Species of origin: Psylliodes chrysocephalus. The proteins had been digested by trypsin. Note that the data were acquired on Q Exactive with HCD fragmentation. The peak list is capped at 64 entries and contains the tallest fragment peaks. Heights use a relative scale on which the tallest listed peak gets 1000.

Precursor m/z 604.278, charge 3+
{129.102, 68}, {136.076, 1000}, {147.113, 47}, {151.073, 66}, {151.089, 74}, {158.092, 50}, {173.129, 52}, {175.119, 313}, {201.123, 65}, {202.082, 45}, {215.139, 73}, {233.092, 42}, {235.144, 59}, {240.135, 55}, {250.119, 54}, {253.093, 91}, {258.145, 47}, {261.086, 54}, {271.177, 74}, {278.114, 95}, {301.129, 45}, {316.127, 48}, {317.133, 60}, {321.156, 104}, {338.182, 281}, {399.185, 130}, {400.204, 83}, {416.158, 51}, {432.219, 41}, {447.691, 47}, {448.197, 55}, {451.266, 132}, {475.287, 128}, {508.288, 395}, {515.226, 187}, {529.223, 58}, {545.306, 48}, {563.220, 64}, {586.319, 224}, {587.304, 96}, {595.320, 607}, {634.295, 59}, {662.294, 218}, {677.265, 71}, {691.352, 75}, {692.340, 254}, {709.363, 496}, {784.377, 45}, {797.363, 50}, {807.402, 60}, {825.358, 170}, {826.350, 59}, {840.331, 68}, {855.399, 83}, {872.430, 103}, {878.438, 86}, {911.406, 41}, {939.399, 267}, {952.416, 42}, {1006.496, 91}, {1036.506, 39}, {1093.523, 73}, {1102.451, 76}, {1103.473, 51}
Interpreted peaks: 175.119 [y1], 338.182 [y2], 451.266 [y3], 508.288 [y4], 595.320 [y5], 709.363 [y6], 872.430 [y7], 515.226 [b4], 662.294 [b5], 825.358 [b6], 939.399 [b7], 158.092 [y1-NH3], 321.156 [y2-NH3], 691.352 [y6-H2O], 692.340 [y6-NH3], 855.399 [y7-NH3], 235.144 [a2], 634.295 [a5], 797.363 [a6], 911.406 [a7], 202.082 [NS internal], 240.135 [SGI-H2O internal], 250.119 [YN-CO internal], 253.093 [HD internal], 258.145 [SGI internal], 278.114 [YN internal], 301.129 [YH internal], 416.158 [YHD internal], 136.076 [immonium Y]
Hits:
* VYHDFYNYNSGIYR (very high, 99%)
Mods: none
Molecular formula: C85H111N21O24
Explained intensity: 69%
Backbone bonds with an ion: 10 of 13